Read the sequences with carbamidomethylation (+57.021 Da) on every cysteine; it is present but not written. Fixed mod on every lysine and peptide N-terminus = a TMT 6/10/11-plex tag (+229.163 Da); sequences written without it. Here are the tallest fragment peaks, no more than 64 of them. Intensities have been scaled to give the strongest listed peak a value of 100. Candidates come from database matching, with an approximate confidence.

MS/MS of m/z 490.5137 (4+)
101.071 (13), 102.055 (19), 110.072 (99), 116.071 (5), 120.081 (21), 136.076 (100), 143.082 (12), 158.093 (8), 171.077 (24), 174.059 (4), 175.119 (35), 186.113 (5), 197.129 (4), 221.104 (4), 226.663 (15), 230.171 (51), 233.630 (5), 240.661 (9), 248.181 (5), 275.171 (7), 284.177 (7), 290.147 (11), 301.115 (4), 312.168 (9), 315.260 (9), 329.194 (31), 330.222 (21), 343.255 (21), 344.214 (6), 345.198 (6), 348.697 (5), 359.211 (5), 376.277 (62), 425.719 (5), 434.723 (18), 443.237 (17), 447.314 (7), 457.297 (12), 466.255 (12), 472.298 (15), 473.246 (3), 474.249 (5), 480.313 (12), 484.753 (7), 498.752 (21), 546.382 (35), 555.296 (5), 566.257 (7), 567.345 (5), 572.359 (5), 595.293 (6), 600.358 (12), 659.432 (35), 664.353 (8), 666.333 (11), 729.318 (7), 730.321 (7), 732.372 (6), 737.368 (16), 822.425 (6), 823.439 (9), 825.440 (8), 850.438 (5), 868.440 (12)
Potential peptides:
  LHSEGDQLLAAEHPGR, 0.99
Formula: C81[13C]4H136N25[15N]O27
Calculated mass: 1958.0173 Da
Cleavages seen: 13 of 15
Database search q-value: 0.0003
Protein match: Periplakin (PPL, O60437)
Location: 273-288
Fragment matches: 175.119 y(1); 329.194 y(3); 466.255 y(4); 233.630 y(4)^2; 595.293 y(5); 666.333 y(6); 737.368 y(7); 343.255 b(1); 480.313 b(2); 240.661 b(2)^2; 567.345 b(3); 284.177 b(3)^2; 348.697 b(4)^2; 868.440 b(6); 434.723 b(6)^2; 498.752 b(7)^2; 555.296 b(8)^2; 158.093 y(1)-NH3; 312.168 y(3)-NH3; 275.171 b(3)-H2O^2; 425.719 b(6)-H2O^2; 315.260 a(1); 301.115 internal GDQ; 101.071 imm Q; 102.055 imm E; 110.072 imm H; 230.171 tag ion

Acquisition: Origin (species): Homo sapiens. enzyme=trypsin. Precursors were fragmented using HCD; instrument: Q Exactive.